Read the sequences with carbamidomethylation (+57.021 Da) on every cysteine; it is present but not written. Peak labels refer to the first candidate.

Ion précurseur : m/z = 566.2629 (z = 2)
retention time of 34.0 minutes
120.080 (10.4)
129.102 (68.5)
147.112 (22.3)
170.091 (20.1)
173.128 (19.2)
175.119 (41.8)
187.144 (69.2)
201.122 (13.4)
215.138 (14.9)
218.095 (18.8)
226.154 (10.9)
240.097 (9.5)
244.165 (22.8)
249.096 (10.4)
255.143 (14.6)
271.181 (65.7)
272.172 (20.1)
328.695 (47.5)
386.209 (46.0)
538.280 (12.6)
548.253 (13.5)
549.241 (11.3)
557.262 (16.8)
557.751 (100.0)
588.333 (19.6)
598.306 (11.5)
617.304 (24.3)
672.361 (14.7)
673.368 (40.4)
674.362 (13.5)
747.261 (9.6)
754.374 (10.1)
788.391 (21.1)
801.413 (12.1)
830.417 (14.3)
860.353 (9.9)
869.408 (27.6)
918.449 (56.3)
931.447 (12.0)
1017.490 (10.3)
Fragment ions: 175.12 (y1), 272.17 (y2), 271.18 (y4(2+)), 328.70 (y5(2+)), 386.21 (y6(2+)), 860.35 (b7), 255.14 (y2-NH3), 869.41 (y7-NH3), 218.10 (a2), 557.26 (precursor-H2O(2+)), 557.75 (precursor-NH3(2+))
Ranked matches:
  NMDDDRIPR	99%
Modifications: none | Formula: C44H74N16O17S | Precursor mass error: -2.3 ppm | Matched intensity: 41% | Cleavages seen: 5 of 8 | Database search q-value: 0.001 | Taxon: Cricetulus griseus

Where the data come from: Sample source (organism): Cricetulus griseus. Sample conditions: strain: CHO-K1 (monoclonal antibody producing); material: cells; medium: SFM-II; treatment: 37 °C (no shift). The digest was prepared with trypsin. Fragment spectra were generated by HCD and measured on Orbitrap Eclipse.